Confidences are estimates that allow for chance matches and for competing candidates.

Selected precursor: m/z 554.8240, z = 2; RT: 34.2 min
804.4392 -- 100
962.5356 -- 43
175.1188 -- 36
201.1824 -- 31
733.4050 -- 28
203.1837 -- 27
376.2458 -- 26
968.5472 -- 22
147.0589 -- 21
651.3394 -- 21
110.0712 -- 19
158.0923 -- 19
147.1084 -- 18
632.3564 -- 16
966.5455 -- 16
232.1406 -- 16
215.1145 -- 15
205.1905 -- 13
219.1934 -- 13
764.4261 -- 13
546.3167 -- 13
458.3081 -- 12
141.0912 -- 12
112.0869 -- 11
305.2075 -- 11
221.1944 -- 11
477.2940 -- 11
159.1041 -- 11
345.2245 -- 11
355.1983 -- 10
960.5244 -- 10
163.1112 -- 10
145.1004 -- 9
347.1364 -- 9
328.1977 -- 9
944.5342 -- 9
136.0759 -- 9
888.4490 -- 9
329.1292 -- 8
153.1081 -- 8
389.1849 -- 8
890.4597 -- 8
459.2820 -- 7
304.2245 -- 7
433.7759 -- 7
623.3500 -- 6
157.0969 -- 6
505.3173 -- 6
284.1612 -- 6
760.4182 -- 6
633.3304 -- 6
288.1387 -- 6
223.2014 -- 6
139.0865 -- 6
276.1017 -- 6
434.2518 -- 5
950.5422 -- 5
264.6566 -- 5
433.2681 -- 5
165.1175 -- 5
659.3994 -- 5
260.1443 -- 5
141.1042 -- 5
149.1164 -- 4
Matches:
#1 (+304.21)-ATC(+71.04)LLGR (0.90)
Mods: an iTRAQ 8-plex tag on the N-terminus and propionamide on C3
Chemical formula: C40[13C]7H85N14[15N]O13S
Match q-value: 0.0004
Measured neutral mass: 1107.633 Da
Order taken from the database: none
Identified fragments:
imm. R-NH3 112.0869
y1-NH3 158.0923
y1 175.1188
y2-NH3 215.1145
y2 232.1406
y3-NH3 328.1977
y3 345.2245
b1 376.2458
TC(+71.04)L internal 389.1849
y4 458.3081
b2-H2O 459.2820
b2 477.2940
prec-NH3 2+ 546.3167
a3 623.3500
y5 632.3564
b3-H2O 633.3304
b3 651.3394
y6 733.4050
b4 764.4261

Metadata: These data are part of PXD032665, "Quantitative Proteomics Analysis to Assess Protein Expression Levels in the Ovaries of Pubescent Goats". The sample material stems from Capra hircus. Recorded for this sample: strain: Anhui white goat; material: ovary; itraq mix: prepubertal and pubertal ovaries. Cleaved with trypsin. What were the spectra measured on? Q Exactive HF.